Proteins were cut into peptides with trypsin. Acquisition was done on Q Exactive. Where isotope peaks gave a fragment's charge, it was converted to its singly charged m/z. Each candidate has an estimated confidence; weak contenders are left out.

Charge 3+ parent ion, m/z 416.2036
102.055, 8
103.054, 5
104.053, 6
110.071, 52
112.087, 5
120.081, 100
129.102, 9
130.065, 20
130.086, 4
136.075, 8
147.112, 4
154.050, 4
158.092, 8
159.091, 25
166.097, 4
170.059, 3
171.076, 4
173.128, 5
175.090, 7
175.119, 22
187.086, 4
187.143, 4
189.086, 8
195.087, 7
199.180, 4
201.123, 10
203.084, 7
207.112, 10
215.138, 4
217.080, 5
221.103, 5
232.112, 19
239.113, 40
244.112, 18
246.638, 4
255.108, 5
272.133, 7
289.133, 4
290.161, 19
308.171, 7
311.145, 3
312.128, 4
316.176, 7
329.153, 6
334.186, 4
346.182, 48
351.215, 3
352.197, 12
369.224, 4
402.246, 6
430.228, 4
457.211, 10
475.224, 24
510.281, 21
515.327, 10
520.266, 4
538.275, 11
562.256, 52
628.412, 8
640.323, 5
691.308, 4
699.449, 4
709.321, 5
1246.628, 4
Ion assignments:
175.119 y1 +R
346.182 y3 +GN
475.224 y4 +E
562.256 y5 +S
709.321 y6 +F
239.113 b2 +HT
352.197 b3 +L
538.275 b4 +W
158.092 y1-NH3
272.133 y2-NH3
329.153 y3-NH3
457.211 y4-H2O
691.308 y6-H2O
221.103 b2-H2O
334.186 b3-H2O
520.266 b4-H2O
510.281 a4
187.143 internal TL-CO
189.086 internal SE-CO
215.138 internal TL
217.080 internal SE
102.055 immonium E
110.071 immonium H
112.087 immonium R-NH3
120.081 immonium F
159.091 immonium W
Match: HTLWFSEGNR, very strong, 99%
Modified residues: none
Formula: C56H79N17O16
Precursor error: -0.1 ppm
Explained intensity: 65%
Backbone bonds with an ion: 7 of 9
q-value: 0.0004